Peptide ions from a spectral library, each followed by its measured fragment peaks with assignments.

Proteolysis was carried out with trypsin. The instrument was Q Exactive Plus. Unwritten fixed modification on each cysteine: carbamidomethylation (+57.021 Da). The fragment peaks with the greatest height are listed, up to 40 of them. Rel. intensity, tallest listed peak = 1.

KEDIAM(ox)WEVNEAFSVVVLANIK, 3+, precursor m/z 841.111
	244.093 (0.09) "internal NE"
	260.197 (0.04) "y2"
	374.240 (0.14) "y3"
	394.301 (0.04)
	399.187 (0.05)
	445.277 (0.33) "y4"
	486.257 (0.03) "b4"
	558.361 (0.33) "y5"
	569.290 (0.04)
	657.429 (0.55) "y6"
	682.376 (0.04)
	690.477 (0.04)
	704.328 (0.11) "b6"
	749.127 (0.03)
	756.498 (1.00) "y7"
	791.399 (0.05)
	855.566 (0.30) "y8"
	890.407 (0.07) "b7"
	942.598 (0.77) "y9"
	1019.447 (0.32) "b8"
	1054.516 (0.06) "b9-CH4SO"
	1063.548 (0.05)
	1089.667 (0.60) "y10"
	1118.519 (0.43) "b9"
	1160.702 (0.07) "y11"
	1314.647 (0.08)
	1344.579 (0.03) "b11-NH3"
	1361.600 (0.61) "b11"
	1432.641 (0.23) "b12"
	1556.756 (0.04)
	1582.281 (0.05)
	1613.796 (0.21)
	1648.729 (0.07) "b14-H2O"
	1726.874 (0.12)
	1839.955 (0.13)
	1953.043 (0.30)
	2066.130 (0.06)
	2123.151 (0.14)
	2353.250 (0.13)
	2503.316 (0.17)
Reliability: 99%

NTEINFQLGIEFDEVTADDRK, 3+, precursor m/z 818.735
	171.076 (0.08)
	185.128 (0.07)
	197.128 (0.07)
	198.087 (0.10) "b2-H2O"
	199.071 (0.10) "b2-NH3"
	213.087 (0.07)
	215.139 (0.06)
	216.098 (0.40) "b2"
	303.214 (0.12) "y2"
	327.129 (0.14) "b3-H2O"
	345.140 (0.16) "b3"
	375.203 (0.11) "internal INF"
	390.177 (0.12) "internal NFQ"
	418.241 (0.16) "y3"
	419.241 (0.30)
	604.303 (0.05) "y5"
	705.352 (0.36) "y6"
	804.410 (0.25)
	804.901 (0.11)
	933.465 (0.27) "y8"
	1000.479 (0.09) "b9-NH3"
	1048.488 (0.24) "y9"
	1111.541 (0.06) "y19-NH3^2+"
	1120.049 (0.20) "y19^2+"
	1195.556 (0.35) "y10"
	1306.591 (0.04) "y11-H2O"
	1324.601 (0.57) "y11"
	1437.682 (0.16) "y12"
	1494.707 (1.00) "y13"
	1607.800 (0.15) "y14"
	1608.790 (0.17) "y14 isotope"
	1718.824 (0.28) "y15-NH3"
	1735.853 (0.26) "y15"
	1882.911 (0.48) "y16"
	1979.930 (0.05) "y17-NH3"
	1996.965 (0.88) "y17"
	2110.042 (0.53) "y18"
	2435.164 (0.06)
	2452.227 (0.25)
	2622.344 (0.04)
Reliability: 99%